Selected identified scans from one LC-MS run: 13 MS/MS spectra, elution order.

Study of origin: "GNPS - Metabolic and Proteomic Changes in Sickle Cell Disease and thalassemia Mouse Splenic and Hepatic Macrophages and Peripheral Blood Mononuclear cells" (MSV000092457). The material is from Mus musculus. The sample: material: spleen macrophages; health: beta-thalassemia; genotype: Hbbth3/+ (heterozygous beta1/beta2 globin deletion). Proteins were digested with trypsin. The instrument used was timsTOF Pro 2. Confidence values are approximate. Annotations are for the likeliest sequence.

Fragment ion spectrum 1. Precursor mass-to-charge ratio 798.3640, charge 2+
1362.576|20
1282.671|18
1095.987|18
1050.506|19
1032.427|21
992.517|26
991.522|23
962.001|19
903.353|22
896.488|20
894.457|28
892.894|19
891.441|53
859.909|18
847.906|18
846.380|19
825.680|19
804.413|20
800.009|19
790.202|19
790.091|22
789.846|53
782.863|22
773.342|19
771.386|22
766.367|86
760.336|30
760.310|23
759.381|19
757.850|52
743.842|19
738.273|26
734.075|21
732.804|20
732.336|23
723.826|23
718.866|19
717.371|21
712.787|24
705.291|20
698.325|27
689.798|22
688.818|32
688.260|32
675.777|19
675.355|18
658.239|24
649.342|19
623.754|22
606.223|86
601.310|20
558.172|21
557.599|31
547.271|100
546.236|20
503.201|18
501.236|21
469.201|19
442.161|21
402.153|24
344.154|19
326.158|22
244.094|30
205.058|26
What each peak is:
- 442.161: b4-NH3
- 547.271: y5
- 606.223: b5
- 675.355: y6
- 688.260: b6-NH3
- 688.818: y12-H2O²⁺
- 705.291: b6
- 766.367: prec-CH4SO²⁺
- 789.846: prec-NH3²⁺
- 804.413: y7
- 891.441: y8
- 903.353: b8-H2O
- 1032.427: b9-NH3
- 1362.576: b12
First choice: SNEQM[Oxidation]VSEKPSESK
Confidence: very likely
Modified residues: oxidation on M5 | Calculated mass: 1594.7145 Da | Error: -0.6 ppm | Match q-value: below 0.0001 | Source protein: Calpastatin (Cast, P51125) | Position in protein: 165-178

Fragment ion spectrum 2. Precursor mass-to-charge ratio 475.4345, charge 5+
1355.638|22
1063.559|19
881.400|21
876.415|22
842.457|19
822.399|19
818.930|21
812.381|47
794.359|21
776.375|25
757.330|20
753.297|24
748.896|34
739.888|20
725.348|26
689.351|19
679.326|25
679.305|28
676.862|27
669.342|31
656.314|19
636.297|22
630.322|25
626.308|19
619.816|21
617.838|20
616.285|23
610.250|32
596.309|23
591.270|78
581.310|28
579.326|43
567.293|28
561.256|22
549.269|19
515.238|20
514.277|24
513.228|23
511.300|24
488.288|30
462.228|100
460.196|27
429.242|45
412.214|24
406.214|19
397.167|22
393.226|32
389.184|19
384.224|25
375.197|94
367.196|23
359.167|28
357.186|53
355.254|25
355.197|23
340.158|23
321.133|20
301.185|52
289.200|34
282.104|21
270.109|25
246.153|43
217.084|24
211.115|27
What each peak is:
- 246.153: y2
- 301.185: b3
- 355.197: EKP internal
- 357.186: y3-H2O
- 375.197: y3
- 412.214: b4-NH3
- 429.242: b4
- 462.228: y4
- 591.270: y5
- 725.348: y20³⁺
- 757.330: y14-H2O²⁺
- 842.457: b8
First choice: KATQVGEKPPKDESASEESEAR
Confidence: very likely
Modified residues: none | Calculated mass: 2372.1456 Da | Error: -4.0 ppm | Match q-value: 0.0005 | Source protein: Vasodilator-stimulated phosphoprotein (Vasp, P70460) | Position in protein: 272-293

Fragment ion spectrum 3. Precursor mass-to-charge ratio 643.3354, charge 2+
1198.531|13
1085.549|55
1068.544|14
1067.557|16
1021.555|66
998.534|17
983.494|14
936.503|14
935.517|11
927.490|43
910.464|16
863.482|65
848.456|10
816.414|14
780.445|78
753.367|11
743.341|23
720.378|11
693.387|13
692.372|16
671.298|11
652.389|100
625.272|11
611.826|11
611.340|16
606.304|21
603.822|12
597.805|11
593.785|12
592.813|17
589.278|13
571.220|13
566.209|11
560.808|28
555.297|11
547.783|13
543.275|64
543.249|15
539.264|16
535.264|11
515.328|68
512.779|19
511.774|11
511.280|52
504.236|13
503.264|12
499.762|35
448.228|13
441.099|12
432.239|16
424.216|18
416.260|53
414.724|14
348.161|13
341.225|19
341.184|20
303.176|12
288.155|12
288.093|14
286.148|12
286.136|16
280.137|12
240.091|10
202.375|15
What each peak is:
- 286.148: y2-NH3
- 288.155: b3
- 303.176: y2
- 341.184: b4-H2O
- 416.260: y3
- 499.762: y8²⁺
- 511.280: y9-CH4SO²⁺
- 515.328: y4
- 543.275: y9²⁺
- 592.813: y10²⁺
- 611.340: prec-CH4SO²⁺
- 652.389: y5
- 780.445: y6
- 863.482: y7-CH4SO
- 983.494: b9
- 1021.555: y9-CH4SO
- 1085.549: y9
First choice: TVSAM[Oxidation]QHVLQR
Confidence: near certain
Modified residues: oxidation on M5 | Calculated mass: 1284.6609 Da | Error: -3.6 ppm | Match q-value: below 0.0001 | Source protein: Pyridoxal kinase (Pdxk, Q8K183) | Position in protein: 259-269

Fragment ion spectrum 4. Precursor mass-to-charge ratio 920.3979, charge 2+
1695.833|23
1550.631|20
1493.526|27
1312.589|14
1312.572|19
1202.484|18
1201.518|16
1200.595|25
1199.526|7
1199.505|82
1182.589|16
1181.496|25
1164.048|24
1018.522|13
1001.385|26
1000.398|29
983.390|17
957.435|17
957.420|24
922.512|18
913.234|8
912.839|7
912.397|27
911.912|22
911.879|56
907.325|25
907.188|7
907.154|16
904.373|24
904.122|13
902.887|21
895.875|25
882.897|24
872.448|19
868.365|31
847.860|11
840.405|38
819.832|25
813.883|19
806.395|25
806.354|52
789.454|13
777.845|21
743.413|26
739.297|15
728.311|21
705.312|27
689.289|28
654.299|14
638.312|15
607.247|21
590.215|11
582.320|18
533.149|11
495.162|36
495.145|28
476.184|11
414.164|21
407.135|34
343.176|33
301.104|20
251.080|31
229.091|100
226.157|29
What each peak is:
- 226.157: y2-H2O
- 229.091: b2
- 705.312: y12-NH3²⁺
- 739.297: b7-NH3
- 777.845: y13²⁺
- 806.354: y14²⁺
- 840.405: y7
- 911.879: prec-NH3²⁺
- 1000.398: b9
- 1181.496: y10-H2O
- 1199.505: y10
- 1312.589: y11
First choice: NNGQNLDEDLGHC[Carbamidomethyl]EPK
Confidence: very likely
Modified residues: carbamidomethylation on C13 | Calculated mass: 1838.7853 Da | Error: -2.2 ppm | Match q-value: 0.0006 | Source protein: GrpE protein homolog 1, mitochondrial (Grpel1, Q99LP6) | Position in protein: 35-50

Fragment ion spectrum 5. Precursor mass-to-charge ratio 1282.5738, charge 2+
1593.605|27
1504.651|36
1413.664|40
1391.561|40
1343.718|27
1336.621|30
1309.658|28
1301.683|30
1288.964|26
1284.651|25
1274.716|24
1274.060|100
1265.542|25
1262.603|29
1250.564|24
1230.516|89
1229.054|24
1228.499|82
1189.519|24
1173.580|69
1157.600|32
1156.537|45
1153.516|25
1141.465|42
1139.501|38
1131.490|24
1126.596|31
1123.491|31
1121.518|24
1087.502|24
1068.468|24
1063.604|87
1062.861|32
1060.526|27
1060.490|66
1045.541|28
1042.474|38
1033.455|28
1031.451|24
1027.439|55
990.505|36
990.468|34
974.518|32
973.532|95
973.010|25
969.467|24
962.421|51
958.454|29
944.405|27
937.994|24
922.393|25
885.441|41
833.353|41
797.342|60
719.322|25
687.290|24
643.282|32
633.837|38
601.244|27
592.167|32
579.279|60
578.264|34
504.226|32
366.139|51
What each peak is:
- 504.226: b5
- 578.264: y4
- 601.244: b6-NH3
- 687.290: b7-H2O
- 833.353: b8
- 944.405: b9-NH3
- 1042.474: b10-H2O
- 1060.490: b10
- 1087.502: y18²⁺
- 1141.465: y9
- 1156.537: b11-NH3
- 1173.580: b11
- 1228.499: y10
- 1250.564: prec-CH4SO²⁺
- 1274.060: prec-NH3²⁺
- 1336.621: b12
- 1391.561: y11
- 1504.651: y12
First choice: TSSDLNSQQVLYSDNNGYQM[Oxidation]QR
Confidence: very likely
Modified residues: oxidation on M20 | Calculated mass: 2563.1245 Da | Error: +3.3 ppm | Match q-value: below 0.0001 | Source protein: Epididymis-specific alpha-mannosidase (Man2b2, O54782) | Position in protein: 729-750

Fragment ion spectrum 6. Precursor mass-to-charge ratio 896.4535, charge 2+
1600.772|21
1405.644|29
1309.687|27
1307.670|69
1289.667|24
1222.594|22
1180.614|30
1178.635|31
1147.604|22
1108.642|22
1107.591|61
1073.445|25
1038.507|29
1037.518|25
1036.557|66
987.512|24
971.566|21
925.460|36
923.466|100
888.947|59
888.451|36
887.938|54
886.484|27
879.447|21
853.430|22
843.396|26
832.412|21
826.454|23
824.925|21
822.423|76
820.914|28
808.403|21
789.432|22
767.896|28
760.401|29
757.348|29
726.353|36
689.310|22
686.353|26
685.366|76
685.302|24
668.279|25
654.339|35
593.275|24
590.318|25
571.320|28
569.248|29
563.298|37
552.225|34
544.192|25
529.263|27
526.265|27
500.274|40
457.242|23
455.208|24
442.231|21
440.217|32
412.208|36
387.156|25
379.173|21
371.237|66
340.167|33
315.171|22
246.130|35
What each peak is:
- 371.237: y3
- 500.274: y4
- 571.320: y5
- 654.339: y12²⁺
- 668.279: b7-NH3
- 685.302: b7
- 685.366: y6
- 767.896: y14²⁺
- 822.423: y7
- 832.412: y15²⁺
- 887.938: prec-NH3²⁺
- 923.466: y8
- 1036.557: y9
- 1107.591: y10
- 1178.635: y11
- 1289.667: y12-H2O
- 1307.670: y12
- 1600.772: b16-NH3
First choice: GAENLEAALTHNAEVPR
Confidence: near certain
Modified residues: none | Calculated mass: 1790.8911 Da | Error: +0.7 ppm | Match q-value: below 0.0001 | Source protein: Arf-GAP with coiled-coil, ANK repeat and PH domain-containing protein 1 (Acap1, Q8K2H4) | Position in protein: 130-146

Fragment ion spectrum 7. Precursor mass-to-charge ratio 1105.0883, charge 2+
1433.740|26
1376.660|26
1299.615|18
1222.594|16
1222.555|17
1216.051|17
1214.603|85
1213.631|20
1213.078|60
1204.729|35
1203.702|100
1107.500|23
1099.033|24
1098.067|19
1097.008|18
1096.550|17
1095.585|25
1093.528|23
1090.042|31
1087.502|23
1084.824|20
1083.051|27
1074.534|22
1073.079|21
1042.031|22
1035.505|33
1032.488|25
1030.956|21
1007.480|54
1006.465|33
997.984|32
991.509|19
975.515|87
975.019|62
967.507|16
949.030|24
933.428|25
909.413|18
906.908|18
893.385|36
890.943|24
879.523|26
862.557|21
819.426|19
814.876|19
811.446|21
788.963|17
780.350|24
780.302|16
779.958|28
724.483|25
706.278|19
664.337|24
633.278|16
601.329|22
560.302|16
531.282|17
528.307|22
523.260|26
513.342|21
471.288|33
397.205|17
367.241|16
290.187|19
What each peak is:
- 367.241: PIR internal
- 513.342: y4
- 779.958: y13-H2O²⁺
- 780.302: b6
- 788.963: y13²⁺
- 879.523: y7
- 893.385: b7
- 975.019: y16²⁺
- 975.515: y16²⁺+i
- 1006.465: b8
- 1073.079: prec-CH4SO²⁺
- 1096.550: prec-NH3²⁺
- 1203.702: y10
First choice: M[Oxidation]IPC[Carbamidomethyl]DFLIPVQTQHPIRK
Confidence: very likely
Modified residues: oxidation on M1 and carbamidomethylation on C4 | Calculated mass: 2208.1548 Da | Error: +3.3 ppm | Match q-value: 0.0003

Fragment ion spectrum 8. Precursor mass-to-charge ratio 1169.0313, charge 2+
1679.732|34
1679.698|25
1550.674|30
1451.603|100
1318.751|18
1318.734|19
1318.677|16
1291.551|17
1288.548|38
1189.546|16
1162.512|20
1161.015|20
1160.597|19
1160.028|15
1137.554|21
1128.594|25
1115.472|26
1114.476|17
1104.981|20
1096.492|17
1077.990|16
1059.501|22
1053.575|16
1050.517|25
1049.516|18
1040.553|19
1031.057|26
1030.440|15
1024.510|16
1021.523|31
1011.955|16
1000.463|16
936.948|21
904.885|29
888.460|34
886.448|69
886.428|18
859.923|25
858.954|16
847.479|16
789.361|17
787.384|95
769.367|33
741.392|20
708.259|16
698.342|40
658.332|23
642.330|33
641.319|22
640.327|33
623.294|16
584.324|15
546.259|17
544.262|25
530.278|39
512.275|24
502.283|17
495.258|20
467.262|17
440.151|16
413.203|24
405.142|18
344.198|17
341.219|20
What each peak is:
- 502.283: a5
- 512.275: b5-H2O
- 530.278: b5
- 640.327: b6-H2O
- 641.319: y5
- 658.332: b6
- 698.342: y6
- 769.367: b7-H2O
- 787.384: b7
- 886.448: b8
- 1021.523: a9
- 1030.440: b18-H2O²⁺
- 1049.516: b9
- 1114.476: y9
- 1160.028: prec-H2O²⁺
- 1288.548: y11
- 1451.603: y12
- 1550.674: y13
- 1679.698: b15-NH3
- 1679.732: y14
First choice: VSETLQEVYSSDWDGHEDLK
Confidence: very likely
Modified residues: none | Calculated mass: 2336.0445 Da | Error: +1.5 ppm | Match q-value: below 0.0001 | Source protein: Bridging integrator 2 (Bin2, D3Z6Q9) | Position in protein: 81-100

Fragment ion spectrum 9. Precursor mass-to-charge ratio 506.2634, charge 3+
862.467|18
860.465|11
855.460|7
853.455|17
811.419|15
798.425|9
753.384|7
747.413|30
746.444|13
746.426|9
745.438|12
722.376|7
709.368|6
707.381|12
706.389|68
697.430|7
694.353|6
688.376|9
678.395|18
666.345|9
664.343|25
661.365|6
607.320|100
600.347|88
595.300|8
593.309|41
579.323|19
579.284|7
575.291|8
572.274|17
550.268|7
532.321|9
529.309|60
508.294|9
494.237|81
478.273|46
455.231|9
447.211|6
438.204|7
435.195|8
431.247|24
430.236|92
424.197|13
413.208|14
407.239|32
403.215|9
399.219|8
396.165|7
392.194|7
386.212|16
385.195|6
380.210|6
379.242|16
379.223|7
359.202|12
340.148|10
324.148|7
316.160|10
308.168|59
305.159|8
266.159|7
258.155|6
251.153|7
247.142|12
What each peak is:
- 247.142: VF internal
- 258.155: y2-CH4SO
- 308.168: b3
- 359.202: y3-CH4SO
- 379.242: a4
- 407.239: b4
- 478.273: b5
- 494.237: y4
- 529.309: y5-CH4SO
- 575.291: y5-H2O
- 579.323: a6
- 593.309: y5
- 600.347: y6-CH4SO
- 607.320: b6
- 664.343: y6
- 678.395: a7
- 688.376: b7-H2O
- 706.389: b7
- 747.413: y7-CH4SO
- 811.419: y7
- 853.455: b8
First choice: GHLVAEVFAVATM[Oxidation]R
Confidence: near certain
Modified residues: oxidation on M13 | Calculated mass: 1515.7868 Da | Error: -12.1 ppm | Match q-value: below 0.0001 | Source protein: Polyunsaturated fatty acid lipoxygenase ALOX15 (Alox15, P39654) | Position in protein: 365-378

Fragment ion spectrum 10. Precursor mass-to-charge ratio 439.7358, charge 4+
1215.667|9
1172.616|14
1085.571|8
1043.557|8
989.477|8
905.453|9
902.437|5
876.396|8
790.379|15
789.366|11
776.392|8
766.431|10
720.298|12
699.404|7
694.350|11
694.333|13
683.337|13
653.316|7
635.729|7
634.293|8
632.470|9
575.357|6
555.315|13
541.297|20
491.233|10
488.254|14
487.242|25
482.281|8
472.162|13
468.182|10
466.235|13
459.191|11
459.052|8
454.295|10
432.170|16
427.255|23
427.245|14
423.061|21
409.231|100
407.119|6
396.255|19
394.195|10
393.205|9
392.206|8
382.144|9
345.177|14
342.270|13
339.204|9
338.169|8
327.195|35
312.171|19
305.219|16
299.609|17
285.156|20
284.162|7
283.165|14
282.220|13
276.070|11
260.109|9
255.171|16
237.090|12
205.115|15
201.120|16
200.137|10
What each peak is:
- 392.206: y3-NH3
- 409.231: y3
- 427.255: b4
- 541.297: b5
- 634.293: y6-H2O
- 789.366: y7
- 876.396: y8
- 989.477: y9
- 1215.667: y11
First choice: VDIVNLLLSHGADPHR
Confidence: very likely
Modified residues: none | Calculated mass: 1754.9428 Da | Error: -16.3 ppm | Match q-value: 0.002 | Source protein: 2-5A-dependent ribonuclease (Rnasel, Q05921) | Position in protein: 72-87

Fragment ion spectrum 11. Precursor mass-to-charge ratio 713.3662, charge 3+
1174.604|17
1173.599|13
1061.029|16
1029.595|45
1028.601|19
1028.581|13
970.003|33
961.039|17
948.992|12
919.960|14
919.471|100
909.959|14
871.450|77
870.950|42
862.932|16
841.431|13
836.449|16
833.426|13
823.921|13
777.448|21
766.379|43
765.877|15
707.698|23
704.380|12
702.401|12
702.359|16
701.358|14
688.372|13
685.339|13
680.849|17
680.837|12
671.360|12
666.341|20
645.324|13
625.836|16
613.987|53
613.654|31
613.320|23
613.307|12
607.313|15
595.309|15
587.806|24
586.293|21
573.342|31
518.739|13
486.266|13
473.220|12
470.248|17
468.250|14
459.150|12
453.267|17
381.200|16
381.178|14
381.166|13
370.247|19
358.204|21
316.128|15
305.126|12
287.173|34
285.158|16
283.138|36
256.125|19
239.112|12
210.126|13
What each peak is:
- 283.138: b3-H2O
- 287.173: y4²⁺
- 381.178: b4-NH3
- 453.267: PIEL internal
- 573.342: y4
- 613.320: y15³⁺
- 613.654: y15³⁺+i
- 613.987: y15³⁺+2i
- 688.372: y5
- 701.358: y11²⁺
- 707.698: prec-NH3³⁺
- 765.877: y12²⁺
- 833.426: b8-NH3
- 870.950: y14²⁺
- 871.450: y14²⁺+i
- 919.471: y15²⁺
- 970.003: y16²⁺
- 1173.599: y9
- 1174.604: y9+i
First choice: QATPPIELDAVWEDIRER
Confidence: very likely
Modified residues: none | Calculated mass: 2137.0804 Da | Error: -1.7 ppm | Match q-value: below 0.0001 | Source protein: Pre-mRNA-processing factor 40 homolog A (Prpf40a, Q9R1C7) | Position in protein: 752-769

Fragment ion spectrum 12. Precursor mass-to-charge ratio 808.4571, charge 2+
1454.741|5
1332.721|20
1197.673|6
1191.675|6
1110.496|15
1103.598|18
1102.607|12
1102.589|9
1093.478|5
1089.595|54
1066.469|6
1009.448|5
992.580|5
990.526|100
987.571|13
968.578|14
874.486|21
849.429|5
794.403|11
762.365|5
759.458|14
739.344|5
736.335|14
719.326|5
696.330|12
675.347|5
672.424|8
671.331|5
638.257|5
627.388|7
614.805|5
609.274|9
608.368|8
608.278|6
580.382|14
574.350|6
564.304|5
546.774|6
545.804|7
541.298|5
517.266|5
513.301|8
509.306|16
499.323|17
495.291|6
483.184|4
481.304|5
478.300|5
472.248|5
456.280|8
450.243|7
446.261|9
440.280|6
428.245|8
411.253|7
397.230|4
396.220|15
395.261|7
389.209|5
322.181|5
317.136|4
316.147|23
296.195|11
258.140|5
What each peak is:
- 296.195: VVP internal
- 389.209: y3
- 428.245: b5
- 509.306: b6-H2O
- 608.368: b7-H2O
- 794.403: y6
- 990.526: y8
- 1089.595: y9
- 1332.721: y12
First choice: LGLGSVVPVEYLVDR
Confidence: very likely
Modified residues: none | Calculated mass: 1614.8981 Da | Error: +1.0 ppm | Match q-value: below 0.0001 | Source protein: Lysine-specific demethylase 3B (Kdm3b, Q6ZPY7) | Position in protein: 130-144

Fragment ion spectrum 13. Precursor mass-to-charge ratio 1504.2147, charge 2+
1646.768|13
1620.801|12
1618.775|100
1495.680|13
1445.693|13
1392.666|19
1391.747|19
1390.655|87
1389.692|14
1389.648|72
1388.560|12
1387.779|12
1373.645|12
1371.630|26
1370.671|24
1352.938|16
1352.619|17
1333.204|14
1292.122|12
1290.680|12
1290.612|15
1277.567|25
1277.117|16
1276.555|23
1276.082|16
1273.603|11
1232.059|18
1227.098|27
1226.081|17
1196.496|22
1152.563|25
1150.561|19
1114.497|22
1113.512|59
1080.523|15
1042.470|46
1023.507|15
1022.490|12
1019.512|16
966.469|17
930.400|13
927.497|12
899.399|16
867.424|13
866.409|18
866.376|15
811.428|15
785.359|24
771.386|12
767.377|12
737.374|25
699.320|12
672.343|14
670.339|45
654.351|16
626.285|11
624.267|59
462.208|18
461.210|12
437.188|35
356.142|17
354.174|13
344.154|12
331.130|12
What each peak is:
- 356.142: PEE internal
- 461.210: y4
- 624.267: y5
- 670.339: b6
- 785.359: b7
- 866.409: y7
- 1022.490: y9
- 1042.470: b9
- 1113.512: b10
- 1150.561: y11
- 1226.081: y22²⁺
- 1276.555: b11
- 1277.567: b11+i
- 1371.630: b12-H2O
- 1389.648: b12
- 1390.655: b12+i
- 1392.666: y13
- 1495.680: prec-NH3²⁺
- 1618.775: y15
First choice: DVDVQIDQEAYLPEEIAGGVEIYNGDR
Confidence: near certain
Modified residues: none | Calculated mass: 3006.4094 Da | Error: +1.8 ppm | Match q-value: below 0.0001 | Source protein: V-type proton ATPase subunit E 1 (Atp6v1e1, P50518) | Position in protein: 162-188